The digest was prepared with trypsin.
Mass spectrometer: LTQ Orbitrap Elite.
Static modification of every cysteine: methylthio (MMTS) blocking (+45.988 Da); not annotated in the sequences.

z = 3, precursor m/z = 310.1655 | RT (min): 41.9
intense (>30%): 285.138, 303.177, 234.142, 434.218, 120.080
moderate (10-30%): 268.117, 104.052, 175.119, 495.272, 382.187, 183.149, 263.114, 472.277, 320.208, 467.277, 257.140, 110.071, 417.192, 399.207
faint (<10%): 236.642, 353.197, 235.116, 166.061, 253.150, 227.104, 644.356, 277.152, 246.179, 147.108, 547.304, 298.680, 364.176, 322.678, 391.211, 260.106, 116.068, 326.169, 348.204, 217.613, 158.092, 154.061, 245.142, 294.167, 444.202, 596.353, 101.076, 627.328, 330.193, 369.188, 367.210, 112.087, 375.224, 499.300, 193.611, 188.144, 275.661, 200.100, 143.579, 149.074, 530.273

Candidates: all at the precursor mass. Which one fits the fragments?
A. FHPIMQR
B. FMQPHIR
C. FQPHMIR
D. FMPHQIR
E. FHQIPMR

Answer: A (FHPIMQR).

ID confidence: secure
Labelled peaks: 104.052 -> Imm-M; 110.071 -> Imm-H; 112.087 -> Imm-R-17; 120.080 -> Imm-F; 143.579 -> y2-17^2; 158.092 -> y1-17; 175.119 -> y1; 217.613 -> y3^2; 257.140 -> a2; 260.106 -> int(MQ); 285.138 -> b2; 303.177 -> y2; 322.678 -> y5^2; 348.204 -> int(HPI); 364.176 -> b3-18; 382.187 -> b3; 391.211 -> y6^2; 417.192 -> y3-17; 434.218 -> y3; 467.277 -> a4; 495.272 -> b4; 530.273 -> y4-17; 547.304 -> y4; 627.328 -> y5-17; 644.356 -> y5